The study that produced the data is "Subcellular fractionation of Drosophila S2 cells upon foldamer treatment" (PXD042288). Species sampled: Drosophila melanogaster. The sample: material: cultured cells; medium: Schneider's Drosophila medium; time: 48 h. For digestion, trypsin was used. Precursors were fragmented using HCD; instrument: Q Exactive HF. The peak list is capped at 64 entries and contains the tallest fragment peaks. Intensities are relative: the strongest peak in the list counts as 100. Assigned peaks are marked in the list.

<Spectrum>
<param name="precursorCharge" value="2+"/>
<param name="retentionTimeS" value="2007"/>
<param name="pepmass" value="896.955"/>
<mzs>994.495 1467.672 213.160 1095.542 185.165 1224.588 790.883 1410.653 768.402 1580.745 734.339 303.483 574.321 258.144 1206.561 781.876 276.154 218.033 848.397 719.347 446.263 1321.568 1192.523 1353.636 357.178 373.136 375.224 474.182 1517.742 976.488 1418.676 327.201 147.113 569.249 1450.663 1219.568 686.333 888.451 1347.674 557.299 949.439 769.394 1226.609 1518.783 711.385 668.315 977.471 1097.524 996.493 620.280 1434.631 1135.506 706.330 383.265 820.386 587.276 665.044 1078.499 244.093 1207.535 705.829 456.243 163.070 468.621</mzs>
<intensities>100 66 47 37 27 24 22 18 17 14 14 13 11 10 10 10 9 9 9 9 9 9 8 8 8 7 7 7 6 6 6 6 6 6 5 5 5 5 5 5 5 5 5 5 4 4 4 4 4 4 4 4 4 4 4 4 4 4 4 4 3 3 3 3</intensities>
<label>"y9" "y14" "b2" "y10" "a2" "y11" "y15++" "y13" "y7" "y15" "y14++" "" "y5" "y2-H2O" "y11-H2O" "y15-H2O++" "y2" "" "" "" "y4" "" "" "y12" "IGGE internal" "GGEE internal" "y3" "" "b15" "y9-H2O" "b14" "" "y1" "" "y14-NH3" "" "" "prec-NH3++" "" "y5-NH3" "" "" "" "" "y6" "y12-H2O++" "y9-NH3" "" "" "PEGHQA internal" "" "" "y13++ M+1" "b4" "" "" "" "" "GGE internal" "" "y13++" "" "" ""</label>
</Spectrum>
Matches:
- VLIGGEETPEGHQAVEK: 0.99
Molecular formula: C77H125N21O28
Calculated mass: 1791.9003 Da
Bond coverage: 14 of 16
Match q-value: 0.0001
From protein: UDP-glucose 6-dehydrogenase (sgl, O02373)
Species: Drosophila melanogaster
Measured neutral mass: 1791.895 Da